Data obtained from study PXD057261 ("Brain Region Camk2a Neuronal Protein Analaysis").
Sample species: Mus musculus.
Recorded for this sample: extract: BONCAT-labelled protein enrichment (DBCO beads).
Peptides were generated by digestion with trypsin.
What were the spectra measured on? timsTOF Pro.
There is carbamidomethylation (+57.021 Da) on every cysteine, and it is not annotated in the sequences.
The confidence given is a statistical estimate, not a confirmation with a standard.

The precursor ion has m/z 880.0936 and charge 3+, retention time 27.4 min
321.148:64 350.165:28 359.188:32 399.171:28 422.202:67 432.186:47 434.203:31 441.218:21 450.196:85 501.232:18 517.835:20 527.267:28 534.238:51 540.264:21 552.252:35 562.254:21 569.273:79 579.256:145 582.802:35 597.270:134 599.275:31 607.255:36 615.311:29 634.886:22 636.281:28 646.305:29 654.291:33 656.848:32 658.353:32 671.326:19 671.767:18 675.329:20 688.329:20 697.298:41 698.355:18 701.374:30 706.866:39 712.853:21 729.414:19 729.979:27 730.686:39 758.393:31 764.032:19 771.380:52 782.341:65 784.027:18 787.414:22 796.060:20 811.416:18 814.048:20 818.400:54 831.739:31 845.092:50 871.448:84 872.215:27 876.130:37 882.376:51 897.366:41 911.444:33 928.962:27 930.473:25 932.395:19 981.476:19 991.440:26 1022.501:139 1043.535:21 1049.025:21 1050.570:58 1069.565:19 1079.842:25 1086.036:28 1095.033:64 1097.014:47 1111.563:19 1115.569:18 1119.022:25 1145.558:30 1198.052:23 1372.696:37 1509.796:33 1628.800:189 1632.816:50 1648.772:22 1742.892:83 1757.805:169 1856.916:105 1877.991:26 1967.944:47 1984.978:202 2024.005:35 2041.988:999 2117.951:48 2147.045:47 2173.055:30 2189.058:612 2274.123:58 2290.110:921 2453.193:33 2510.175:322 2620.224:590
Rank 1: GAGYTFGQDISETFNHAN[Ammonia-loss]GLTLVSR
Probability correct: 55%
Competing matches: GAGYTFGQDISETFN[Ammonia-loss]HANGLTLVSR (5%)
The doubt is over which residue is modified.
Observed mass: 2637.259 Da
Fragment assignments (best match): 1050.570 (y10) | 582.802 (y11²⁺) | 706.866 (y13²⁺) | 771.380 (y14²⁺) | 1628.800 (y15) | 871.448 (y16²⁺) | 1856.916 (y17) | 928.962 (y17²⁺) | 1984.978 (y18) | 2041.988 (y19) | 2189.058 (y20) | 1095.033 (y20²⁺) | 2290.110 (y21) | 1145.558 (y21²⁺) | 2453.193 (y22) | 818.400 (y22³⁺) | 2510.175 (y23) | 450.196 (b5) | 597.270 (b6) | 654.291 (b7) | 782.341 (b8) | 897.366 (b9) | 698.355 (y13-NH3²⁺) | 1967.944 (y18-NH3) | 2024.005 (y19-H2O) | 1086.036 (y20-H2O²⁺) | 432.186 (b5-H2O) | 579.256 (b6-H2O) | 636.281 (b7-H2O) | 422.202 (a5) | 569.273 (a6) | 434.203 (TFGQ internal)